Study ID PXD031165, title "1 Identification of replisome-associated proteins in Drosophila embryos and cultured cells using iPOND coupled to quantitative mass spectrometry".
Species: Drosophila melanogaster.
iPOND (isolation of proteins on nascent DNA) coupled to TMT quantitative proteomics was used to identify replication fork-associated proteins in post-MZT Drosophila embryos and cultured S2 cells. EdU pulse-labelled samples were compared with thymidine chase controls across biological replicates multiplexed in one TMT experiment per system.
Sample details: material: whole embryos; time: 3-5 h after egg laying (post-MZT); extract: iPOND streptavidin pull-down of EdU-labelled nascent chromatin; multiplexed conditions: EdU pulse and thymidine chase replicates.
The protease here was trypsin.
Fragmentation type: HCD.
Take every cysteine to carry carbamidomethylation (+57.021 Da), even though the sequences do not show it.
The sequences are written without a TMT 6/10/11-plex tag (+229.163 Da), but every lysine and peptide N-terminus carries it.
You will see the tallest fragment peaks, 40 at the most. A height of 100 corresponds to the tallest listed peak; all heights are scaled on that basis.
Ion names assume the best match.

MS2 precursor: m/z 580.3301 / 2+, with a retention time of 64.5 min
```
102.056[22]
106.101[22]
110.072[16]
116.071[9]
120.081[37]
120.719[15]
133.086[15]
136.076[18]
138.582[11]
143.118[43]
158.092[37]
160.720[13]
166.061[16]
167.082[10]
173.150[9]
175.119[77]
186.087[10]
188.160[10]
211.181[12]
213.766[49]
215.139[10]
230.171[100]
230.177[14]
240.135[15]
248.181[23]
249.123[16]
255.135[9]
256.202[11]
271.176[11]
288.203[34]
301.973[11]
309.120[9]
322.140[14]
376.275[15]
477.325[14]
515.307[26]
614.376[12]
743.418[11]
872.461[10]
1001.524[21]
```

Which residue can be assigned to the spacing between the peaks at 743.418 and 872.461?
A residue mass of 129.043, that of glutamate (E), matches the observed gap of 129.043.

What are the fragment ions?
175.12 -> y1; 288.20 -> y2; 515.31 -> b3; 614.38 -> b4; 743.42 -> b5; 872.46 -> b6; 158.09 -> y1-NH3; 271.18 -> y2-NH3; 102.06 -> immonium E; 230.17 -> whole tag

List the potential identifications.
EVGVEEIR (98%)

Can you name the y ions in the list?
y1 and y2.

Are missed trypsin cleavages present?
No missed cleavages.

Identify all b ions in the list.
b3, b4, b5 and b6.